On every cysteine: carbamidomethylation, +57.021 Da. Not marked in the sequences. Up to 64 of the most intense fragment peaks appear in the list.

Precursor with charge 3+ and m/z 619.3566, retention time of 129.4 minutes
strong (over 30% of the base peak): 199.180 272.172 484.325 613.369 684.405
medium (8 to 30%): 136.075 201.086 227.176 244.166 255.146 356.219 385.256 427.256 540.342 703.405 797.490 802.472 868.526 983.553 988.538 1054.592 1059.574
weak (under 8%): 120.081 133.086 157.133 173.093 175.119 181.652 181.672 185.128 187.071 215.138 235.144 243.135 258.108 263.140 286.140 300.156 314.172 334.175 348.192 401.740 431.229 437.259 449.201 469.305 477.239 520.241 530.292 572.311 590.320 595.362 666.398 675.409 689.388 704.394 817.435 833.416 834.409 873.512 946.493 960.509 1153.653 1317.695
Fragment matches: y1 +R (175.119), y2 +P (272.172), y3 +L (385.256), y4 +V (484.325), y5 +E (613.369), y6 +A (684.405), y7 +L (797.490), y8 +A (868.526), y9 +D (983.553), y10 +A (1054.592), y11 +V (1153.653), b2 +LI (227.176), b3 +E (356.219), b4 +L (469.305), b5 +A (540.342), b6 +Y (703.405), b7 +V (802.472), b8 +A (873.512), b9 +D (988.538), b10 +A (1059.574), y2-NH3 (255.146), y5-H2O (595.362), y6-H2O (666.398), a2 (199.180), a6 (675.409), int(LA-CO) (157.133), int(AE-CO) (173.093), int(LA) (185.128), int(AD) (187.071), int(AE) (201.086), int(IE-CO) (215.138), int(YV-CO) (235.144), int(IE) (243.135), int(ADA) (258.108), int(YV) (263.140), int(VAD) (286.140), int(DAL) (300.156), int(ELA) (314.172), int(AYV) (334.175), int(LAY) (348.192), int(IELA) (427.256), int(YVAD) (449.201), int(ELAY) (477.239), imm(Y) (136.075)
Candidate: LIELAYVADALAEVLPR
Confidence: 0.99
Monoisotopic mass: 1855.0455 Da | Error: +1.3 ppm | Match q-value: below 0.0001 | Protein: Mycobacterial cidal antitoxin MbcA (mbcA, P9WLP7) | Organism: Mycobacterium tuberculosis | Order taken from the database: none

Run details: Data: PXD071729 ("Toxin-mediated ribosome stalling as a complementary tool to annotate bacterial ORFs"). The sample was prepared from Mycobacterium tuberculosis H37Rv. Proteolysis: trypsin. Source instrument: Orbitrap Eclipse.